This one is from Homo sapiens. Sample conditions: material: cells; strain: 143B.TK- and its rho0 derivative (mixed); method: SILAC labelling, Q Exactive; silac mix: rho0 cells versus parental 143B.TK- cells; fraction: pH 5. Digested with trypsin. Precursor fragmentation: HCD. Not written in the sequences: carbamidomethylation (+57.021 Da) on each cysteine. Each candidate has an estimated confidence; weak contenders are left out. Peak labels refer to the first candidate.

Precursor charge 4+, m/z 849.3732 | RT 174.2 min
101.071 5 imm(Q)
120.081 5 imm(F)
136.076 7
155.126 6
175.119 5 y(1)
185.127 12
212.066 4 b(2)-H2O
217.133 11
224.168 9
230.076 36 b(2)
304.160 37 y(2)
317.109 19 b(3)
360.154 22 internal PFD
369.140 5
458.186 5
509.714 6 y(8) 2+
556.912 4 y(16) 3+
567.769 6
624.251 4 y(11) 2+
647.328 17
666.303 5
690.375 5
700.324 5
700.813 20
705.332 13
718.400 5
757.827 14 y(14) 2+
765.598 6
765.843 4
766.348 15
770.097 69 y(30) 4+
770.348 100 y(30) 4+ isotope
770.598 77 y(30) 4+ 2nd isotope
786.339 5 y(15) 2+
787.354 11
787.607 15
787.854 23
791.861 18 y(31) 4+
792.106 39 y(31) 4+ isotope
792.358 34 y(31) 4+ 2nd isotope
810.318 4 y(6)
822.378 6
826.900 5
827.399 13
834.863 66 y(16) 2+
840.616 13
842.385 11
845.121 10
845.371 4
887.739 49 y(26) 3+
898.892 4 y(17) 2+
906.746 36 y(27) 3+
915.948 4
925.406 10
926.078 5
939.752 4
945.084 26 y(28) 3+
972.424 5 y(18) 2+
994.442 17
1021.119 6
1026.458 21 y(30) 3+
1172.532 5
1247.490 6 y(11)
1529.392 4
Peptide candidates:
1. DNSPFDGPGGNLAHAFQPGPGIGGDAHFDEDER via the M+1 peak (70%)
2. DNSPFDGPGGN(+0.98)LAHAFQPGPGIGGDAHFDEDER (15%)
Taxon: Homo sapiens